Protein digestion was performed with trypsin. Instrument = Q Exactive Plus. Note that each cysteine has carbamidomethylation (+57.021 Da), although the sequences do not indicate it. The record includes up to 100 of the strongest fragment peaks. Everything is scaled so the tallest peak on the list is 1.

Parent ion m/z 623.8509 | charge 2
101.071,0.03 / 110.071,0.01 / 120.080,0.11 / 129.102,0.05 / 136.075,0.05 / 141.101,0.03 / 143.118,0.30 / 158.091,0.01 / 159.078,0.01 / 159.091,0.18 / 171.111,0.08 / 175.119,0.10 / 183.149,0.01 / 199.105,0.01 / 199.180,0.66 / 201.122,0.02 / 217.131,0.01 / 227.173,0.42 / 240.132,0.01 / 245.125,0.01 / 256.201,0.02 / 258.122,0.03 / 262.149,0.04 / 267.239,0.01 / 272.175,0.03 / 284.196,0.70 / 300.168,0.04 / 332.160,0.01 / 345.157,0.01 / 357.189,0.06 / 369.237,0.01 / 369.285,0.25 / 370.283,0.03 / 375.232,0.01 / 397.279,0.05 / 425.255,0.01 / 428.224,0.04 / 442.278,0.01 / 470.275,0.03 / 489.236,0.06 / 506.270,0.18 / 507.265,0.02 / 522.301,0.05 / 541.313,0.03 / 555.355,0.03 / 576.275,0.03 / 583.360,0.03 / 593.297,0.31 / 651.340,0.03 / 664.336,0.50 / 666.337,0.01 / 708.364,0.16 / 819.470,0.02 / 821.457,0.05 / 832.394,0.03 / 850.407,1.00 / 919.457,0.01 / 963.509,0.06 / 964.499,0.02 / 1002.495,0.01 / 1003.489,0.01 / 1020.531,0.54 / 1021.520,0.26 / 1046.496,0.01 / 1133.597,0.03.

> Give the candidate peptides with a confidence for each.
LLGIWASPFSR
Certainty: 99%

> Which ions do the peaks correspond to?
y1 = 175.119 | y2 = 262.149 | y4 = 506.270 | y5 = 593.297 | y6 = 664.336 | y7 = 850.407 | y8 = 963.509 | y9 = 1020.531 | y10 = 1133.597 | b2 = 227.173 | b3 = 284.196 | b4 = 397.279 | b5 = 583.360 | y1-17 = 158.091 | y2-17 = 245.125 | y4-17 = 489.236 | y5-17 = 576.275 | y7-18 = 832.394 | y9-18 = 1002.495 | y9-17 = 1003.489 | a2 = 199.180 | a3 = 256.201 | a4 = 369.285 | int(LG-28) = 143.118 | int(LG) = 171.111 | int(WA) = 258.122 | int(IW-28) = 272.175 | int(IW) = 300.168 | int(SPF) = 332.160 | int(GIW) = 357.189 | int(GIWA) = 428.224 | int(LGIW) = 470.275 | Imm-F = 120.080 | Imm-W = 159.091